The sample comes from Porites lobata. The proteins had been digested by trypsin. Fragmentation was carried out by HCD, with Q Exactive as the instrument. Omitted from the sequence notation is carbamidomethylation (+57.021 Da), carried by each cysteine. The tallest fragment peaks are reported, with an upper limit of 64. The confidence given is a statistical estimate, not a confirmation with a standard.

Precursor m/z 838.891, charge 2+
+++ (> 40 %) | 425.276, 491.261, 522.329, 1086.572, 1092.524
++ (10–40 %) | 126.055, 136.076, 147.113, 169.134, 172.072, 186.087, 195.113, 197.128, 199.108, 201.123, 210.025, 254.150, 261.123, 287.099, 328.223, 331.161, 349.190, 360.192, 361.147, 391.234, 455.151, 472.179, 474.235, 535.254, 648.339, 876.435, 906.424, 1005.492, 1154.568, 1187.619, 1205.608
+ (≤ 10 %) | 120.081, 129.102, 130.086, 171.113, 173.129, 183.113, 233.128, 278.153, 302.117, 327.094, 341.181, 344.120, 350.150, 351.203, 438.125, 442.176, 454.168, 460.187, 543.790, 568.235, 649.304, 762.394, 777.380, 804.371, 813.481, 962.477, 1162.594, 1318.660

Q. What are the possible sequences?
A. NGDGQISVEELGEAMK (firm, 99%)

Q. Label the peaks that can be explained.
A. 129.102 -> y1-H2O, 130.086 -> y1-NH3, 147.113 -> y1, 172.072 -> b2, 261.123 -> y2-NH3, 278.153 -> y2, 287.099 -> b3, 327.094 -> b4-NH3, 344.120 -> b4, 349.190 -> y3, 454.168 -> b5-H2O, 455.151 -> b5-NH3, 472.179 -> b5, 535.254 -> y5, 568.235 -> b6-NH3, 648.339 -> y6, 777.380 -> y7, 906.424 -> y8, 1005.492 -> y9, 1092.524 -> y10, 1205.608 -> y11